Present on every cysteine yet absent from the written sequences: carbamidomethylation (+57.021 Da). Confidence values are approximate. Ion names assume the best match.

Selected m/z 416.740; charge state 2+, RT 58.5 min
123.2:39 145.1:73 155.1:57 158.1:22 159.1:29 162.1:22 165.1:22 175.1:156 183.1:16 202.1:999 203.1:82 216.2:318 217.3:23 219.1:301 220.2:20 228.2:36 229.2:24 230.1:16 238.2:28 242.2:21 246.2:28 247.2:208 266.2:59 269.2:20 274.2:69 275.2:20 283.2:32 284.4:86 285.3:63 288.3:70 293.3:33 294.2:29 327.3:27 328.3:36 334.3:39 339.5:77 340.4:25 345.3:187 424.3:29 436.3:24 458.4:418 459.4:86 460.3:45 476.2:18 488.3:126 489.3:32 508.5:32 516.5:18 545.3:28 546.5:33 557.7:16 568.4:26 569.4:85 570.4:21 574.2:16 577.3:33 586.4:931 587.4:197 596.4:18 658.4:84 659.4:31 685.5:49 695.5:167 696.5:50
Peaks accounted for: [(158.1, "y1-17"), (175.1, "y1"), (219.1, "a2"), (247.2, "b2"), (288.3, "y2"), (327.3, "y3-18"), (328.3, "y3-17"), (345.3, "y3"), (458.4, "y4"), (459.4, "y4 13C"), (488.3, "b4"), (489.3, "b4 13C"), (545.3, "b5"), (568.4, "y5-18"), (569.4, "y5-17"), (570.4, "y5-17 13C"), (586.4, "y5"), (587.4, "y5 13C"), (658.4, "b6"), (659.4, "b6 13C"), (685.5, "y6")]
Matches:
- M(ox)VQIGIR, 99%
PTMs: oxidation on M1
Chemical formula: C35H65N11O10S
Calculated monoisotopic mass: 831.4637 Da
Explained intensity: 52%
Bonds covered: 6 of 6
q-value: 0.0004
Measured neutral mass: 831.465 Da

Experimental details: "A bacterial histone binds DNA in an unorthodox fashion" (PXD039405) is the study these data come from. Conditions of this sample: organism: Bdellovibrio bacteriovorus; material: cells; extract: sucrose gradient top fraction (soluble cytosolic proteins); method: LTQ Orbitrap Velos, CID, 120 min stepped gradient. Digestion of the proteins employed trypsin. Fragmentation was done with CID. Fragment m/z values are accurate only to about 0.5.